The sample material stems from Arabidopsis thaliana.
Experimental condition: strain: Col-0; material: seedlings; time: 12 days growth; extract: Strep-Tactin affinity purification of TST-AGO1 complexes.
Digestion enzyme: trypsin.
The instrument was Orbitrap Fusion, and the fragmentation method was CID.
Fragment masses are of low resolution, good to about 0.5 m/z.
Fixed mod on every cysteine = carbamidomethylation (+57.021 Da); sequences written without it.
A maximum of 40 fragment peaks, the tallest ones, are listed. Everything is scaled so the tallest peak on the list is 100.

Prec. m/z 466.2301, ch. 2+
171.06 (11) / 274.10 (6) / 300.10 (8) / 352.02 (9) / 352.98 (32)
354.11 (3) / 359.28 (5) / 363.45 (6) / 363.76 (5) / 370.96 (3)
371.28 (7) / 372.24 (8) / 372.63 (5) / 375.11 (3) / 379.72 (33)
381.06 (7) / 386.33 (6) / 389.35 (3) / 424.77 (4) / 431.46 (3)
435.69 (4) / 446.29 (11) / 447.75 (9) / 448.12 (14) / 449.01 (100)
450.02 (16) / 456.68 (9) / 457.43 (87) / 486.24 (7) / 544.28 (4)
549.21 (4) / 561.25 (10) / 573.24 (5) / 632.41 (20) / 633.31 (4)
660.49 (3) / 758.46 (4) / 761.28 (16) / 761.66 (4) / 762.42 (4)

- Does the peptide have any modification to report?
  Modifications to report: none.

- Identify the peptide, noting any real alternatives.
  #1 GIEADSSPR [very strong, 99%]

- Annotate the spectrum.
  171.06 -> b2 | 300.10 -> b3 | 359.28 -> y3 | 371.28 -> b4 | 446.29 -> y4 | 457.43 -> precursor-H2O++ | 486.24 -> b5 | 544.28 -> y5-NH3 | 561.25 -> y5 | 573.24 -> b6 | 632.41 -> y6 | 633.31 -> y6 iso1 | 660.49 -> b7 | 761.28 -> y7

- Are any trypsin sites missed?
  No, none.

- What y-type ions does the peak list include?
  y3, y4, y5, y6 and y7.

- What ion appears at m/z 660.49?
  Identity of m/z 660.49: b7 - the first 7 residues (GIEADSS), charge 1+.

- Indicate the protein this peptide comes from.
  Calcium-binding EF hand family protein (AN1_LOCUS2300, A0A654ECX6), residues 891 to 899; number of other genes with the same peptide: 4.